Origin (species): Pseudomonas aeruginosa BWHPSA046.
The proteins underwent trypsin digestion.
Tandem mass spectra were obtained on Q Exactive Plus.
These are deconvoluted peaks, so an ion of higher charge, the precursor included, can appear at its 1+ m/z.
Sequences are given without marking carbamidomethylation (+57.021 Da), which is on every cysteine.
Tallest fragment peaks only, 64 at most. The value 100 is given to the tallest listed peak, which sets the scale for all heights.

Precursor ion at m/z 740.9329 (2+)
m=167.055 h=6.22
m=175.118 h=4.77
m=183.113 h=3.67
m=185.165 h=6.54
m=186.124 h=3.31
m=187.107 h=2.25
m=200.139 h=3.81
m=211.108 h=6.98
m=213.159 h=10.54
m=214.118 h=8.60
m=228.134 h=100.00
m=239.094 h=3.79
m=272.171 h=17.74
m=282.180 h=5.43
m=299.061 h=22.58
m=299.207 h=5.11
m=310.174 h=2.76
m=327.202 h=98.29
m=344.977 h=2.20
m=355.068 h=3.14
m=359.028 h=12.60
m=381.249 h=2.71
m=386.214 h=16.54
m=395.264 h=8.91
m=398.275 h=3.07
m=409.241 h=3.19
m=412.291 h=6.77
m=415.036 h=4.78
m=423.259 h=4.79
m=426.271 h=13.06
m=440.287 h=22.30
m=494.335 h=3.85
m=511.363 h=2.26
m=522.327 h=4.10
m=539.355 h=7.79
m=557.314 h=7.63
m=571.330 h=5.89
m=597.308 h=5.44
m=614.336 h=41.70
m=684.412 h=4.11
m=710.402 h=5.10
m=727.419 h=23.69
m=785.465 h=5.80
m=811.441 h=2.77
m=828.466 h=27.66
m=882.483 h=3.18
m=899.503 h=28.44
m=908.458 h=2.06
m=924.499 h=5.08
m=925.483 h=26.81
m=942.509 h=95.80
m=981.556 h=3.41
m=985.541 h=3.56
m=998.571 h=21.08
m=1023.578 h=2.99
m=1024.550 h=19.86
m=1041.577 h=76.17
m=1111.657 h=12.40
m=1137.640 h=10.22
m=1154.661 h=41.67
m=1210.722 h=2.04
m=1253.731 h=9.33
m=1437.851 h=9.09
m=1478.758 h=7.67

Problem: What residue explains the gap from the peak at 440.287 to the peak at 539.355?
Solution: Between the peaks lies a gap of 99.068, matching valine (V), for which the residue mass is 99.068.

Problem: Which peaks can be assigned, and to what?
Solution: y1 +R (175.118); y2 +P (272.171); y3 +N (386.214); y4 +K[Carbamyl] (557.314); y5 +G (614.336); y6 +L (727.419); y7 +T (828.466); y8 +N (942.509); y9 +V (1041.577); y10 +L (1154.661); y11 +V (1253.731); b2 +LN (228.134); b3 +V (327.202); b4 +L (440.287); b5 +V (539.355); y5-NH3 (597.308); y7-NH3 (811.441); y8-H2O (924.499); y8-NH3 (925.483); y9-NH3 (1024.550); y10-NH3 (1137.640); b2-NH3 (211.108); b3-NH3 (310.174); b4-NH3 (423.259); b5-NH3 (522.327); a2 (200.139); a3 (299.207); a4 (412.291); a5 (511.363); internal VL-CO (185.165); internal NV-CO (186.124); internal VL (213.159); internal NV (214.118); internal NVLV (426.271)

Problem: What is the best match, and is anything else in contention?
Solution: LNVLVNTLGK[Carbamyl]NPR
Confidence in the match: 0.90

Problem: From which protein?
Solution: 2-oxoglutarate dehydrogenase E1 component (sucA, A0A0C7CYR7), residues 270 to 282 (other genes whose proteins hold it: 3).

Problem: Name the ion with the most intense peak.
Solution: m/z: 228.134 | Ion: b2 | Description: the first 2 residues (LN), charge 1+

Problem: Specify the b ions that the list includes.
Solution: b2, b3, b4 and b5.